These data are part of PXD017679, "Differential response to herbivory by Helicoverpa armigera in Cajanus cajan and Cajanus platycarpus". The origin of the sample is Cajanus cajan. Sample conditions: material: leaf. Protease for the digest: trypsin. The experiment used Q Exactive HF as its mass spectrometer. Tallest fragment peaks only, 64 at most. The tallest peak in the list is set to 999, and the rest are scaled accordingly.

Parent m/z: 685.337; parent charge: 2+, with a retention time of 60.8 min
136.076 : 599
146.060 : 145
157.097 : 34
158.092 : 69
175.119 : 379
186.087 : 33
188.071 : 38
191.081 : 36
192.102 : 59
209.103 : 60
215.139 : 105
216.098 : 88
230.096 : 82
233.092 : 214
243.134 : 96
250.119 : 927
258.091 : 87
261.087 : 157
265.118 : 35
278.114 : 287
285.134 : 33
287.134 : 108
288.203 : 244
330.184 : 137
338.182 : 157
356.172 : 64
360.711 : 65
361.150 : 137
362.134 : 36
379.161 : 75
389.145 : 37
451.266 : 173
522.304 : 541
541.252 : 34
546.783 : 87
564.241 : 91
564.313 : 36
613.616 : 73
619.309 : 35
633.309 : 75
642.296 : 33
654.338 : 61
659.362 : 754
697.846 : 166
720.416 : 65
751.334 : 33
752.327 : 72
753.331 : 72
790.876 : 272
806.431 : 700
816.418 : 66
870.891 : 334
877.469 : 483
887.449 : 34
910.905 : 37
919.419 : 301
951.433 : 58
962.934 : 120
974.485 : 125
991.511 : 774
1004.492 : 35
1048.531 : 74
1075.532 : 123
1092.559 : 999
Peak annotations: y9 (1092.559), a2 (250.119), y8 (991.511), y5 (659.362), y6 (806.431), Imm-Y (136.076), y4 (522.304), y7 (877.469), y1 (175.119), b2 (278.114), y3 (451.266), b2-NH3 (261.087), y2 (338.182), y5^2 (330.184), b3-H2O (361.150), y8-NH3 (974.485), y9-NH3 (1075.532), int TNA (287.134), b5 (564.241), int TN (216.098), y9^2 (546.783), b3 (379.161), y1-NH3 (158.092), int AFH (356.172), int HA (209.103), b3-NH3 (362.134), int YT (265.118), y10-H2O^2 (619.309), int NA (186.087), int FH (285.134)
Candidates:
* NYTNAFHALYR, probability 0.99
Chemical formula: C63H88N18O17
Theoretical neutral mass: 1368.6575 Da
Explained intensity: 72%
Bonds covered: 9 of 10
Organism: Cajanus cajan
Residues whose order the peaks leave open: N1-Y2